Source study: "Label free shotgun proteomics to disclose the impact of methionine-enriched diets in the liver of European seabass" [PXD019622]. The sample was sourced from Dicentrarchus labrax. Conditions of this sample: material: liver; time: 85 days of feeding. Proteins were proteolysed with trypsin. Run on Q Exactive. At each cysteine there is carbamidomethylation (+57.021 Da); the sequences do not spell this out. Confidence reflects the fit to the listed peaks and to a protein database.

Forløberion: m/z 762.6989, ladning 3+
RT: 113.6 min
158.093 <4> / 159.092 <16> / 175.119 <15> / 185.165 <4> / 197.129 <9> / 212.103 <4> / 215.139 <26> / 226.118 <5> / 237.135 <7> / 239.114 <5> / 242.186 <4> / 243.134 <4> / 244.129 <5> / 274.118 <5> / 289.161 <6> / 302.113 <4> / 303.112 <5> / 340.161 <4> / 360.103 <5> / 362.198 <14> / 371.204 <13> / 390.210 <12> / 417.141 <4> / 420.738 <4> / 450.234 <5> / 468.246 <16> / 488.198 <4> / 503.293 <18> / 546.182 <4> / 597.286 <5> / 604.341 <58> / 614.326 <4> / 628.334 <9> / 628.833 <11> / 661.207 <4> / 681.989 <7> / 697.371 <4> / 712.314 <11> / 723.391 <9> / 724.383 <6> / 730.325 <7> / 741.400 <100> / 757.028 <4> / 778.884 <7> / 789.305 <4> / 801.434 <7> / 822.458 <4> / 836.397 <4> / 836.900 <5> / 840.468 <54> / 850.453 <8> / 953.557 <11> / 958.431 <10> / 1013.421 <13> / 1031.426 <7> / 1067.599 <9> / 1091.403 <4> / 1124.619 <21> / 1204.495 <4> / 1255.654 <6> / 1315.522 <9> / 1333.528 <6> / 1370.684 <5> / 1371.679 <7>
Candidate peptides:
1. ELKDEDWDMGNIVHTLTNR - near certain
PTMs: none
Elemental formula: C97H152N28O34S
Monoisotopic mass: 2285.0746 Da
Precursor mass error: +0.1 ppm
Matched intensity: 89%
Source protein: 1,4-alpha-glucan branching enzyme (gbe1b, A0A8C4IFP1)
Taxon: Dicentrarchus labrax
Measured neutral mass: 2285.075 Da
Order not shown by the fragments: E1-L2, D4-E5
Explained peaks: y1 = 175.119, y2 = 289.161, y3 = 390.210, y4 = 503.293, y5 = 604.341, y6 = 741.400, y6^2+ = 371.204, y7 = 840.468, y7^2+ = 420.738, y8 = 953.557, y9 = 1067.599, y10 = 1124.619, y11 = 1255.654, y11^2+ = 628.334, y12 = 1370.684, y13^2+ = 778.884, y14^2+ = 836.397, y16^2+ = 958.431, y17^3+ = 681.989, b2 = 243.134, b6 = 730.325, b8 = 1031.426, b11 = 1333.528, y1-NH3 = 158.093, y6-H2O = 723.391, y6-H2O^2+ = 362.198, y7-H2O = 822.458, b4-H2O = 468.246, b5-H2O = 597.286, b6-H2O = 712.314, b8-H2O = 1013.421, b11-H2O = 1315.522, a2 = 215.139, precursor-NH3^3+ = 757.028, internal-VH = 237.135, internal-HT = 239.114, internal-LK = 242.186, internal-KD = 244.129, internal-DW-CO = 274.118, internal-DW = 302.113, internal-MGN = 303.112, internal-DED = 360.103, internal-DWD = 417.141, internal-KDED = 488.198, internal-DEDW = 546.182, immonium W = 159.092, y11^2+ iso1 = 628.833, y14^2+ iso1 = 836.900, y12 iso1 = 1371.679